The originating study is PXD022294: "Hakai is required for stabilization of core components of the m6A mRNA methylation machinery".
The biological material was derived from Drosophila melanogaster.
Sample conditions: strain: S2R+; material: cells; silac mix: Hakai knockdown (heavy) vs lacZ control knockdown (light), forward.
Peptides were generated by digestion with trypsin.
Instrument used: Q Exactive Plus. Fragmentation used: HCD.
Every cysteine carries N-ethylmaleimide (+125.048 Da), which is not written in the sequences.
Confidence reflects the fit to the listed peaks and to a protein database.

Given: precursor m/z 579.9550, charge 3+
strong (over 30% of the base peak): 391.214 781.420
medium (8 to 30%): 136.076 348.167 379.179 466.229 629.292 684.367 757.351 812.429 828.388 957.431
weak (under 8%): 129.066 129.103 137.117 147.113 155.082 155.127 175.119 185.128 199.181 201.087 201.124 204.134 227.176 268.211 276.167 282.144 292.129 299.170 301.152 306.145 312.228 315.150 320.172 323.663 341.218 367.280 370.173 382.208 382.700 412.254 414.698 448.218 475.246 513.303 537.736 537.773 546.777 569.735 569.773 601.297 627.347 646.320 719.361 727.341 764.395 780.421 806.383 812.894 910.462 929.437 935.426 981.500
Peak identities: 781.42 -> y7; 391.21 -> y7²⁺; 957.43 -> b8; 757.35 -> b6; 828.39 -> b7; 136.08 -> imm Y; 629.29 -> b5; 379.18 -> b6²⁺; 466.23 -> b4; 684.37 -> y6; 414.70 -> b7²⁺; 981.50 -> y9; 448.22 -> b4-H2O; 201.09 -> internal-AE; 929.44 -> a8; 910.46 -> y8; 185.13 -> y1; 627.35 -> y5; 282.14 -> b2; 306.15 -> b5-H2O²⁺; 382.70 -> y7-NH3²⁺; 315.15 -> b5²⁺; 155.08 -> internal-PG; 513.30 -> y4; 601.30 -> a5; 292.13 -> internal-YQ; 412.25 -> y3; 764.40 -> y7-NH3; 382.21 -> y7-H2O²⁺; 370.17 -> b6-H2O²⁺; 299.17 -> y2
Assignment: R[Label:13C(6)15N(4)]DPSYQAEPGNTINR[Label:13C(6)15N(4)], very high
PTMs: a heavy SILAC label on R1 and a heavy SILAC label on R15
Formula: C59[13C]12H112N16[15N]8O26
From protein: LD20423p (Dmel\CG9641, Q9VQJ6)
Position in protein: 95-109
Protein's organism: Drosophila melanogaster
Precursor neutral mass: 1736.843 Da
Residues whose order the peaks leave open: R1-D2, P3-S4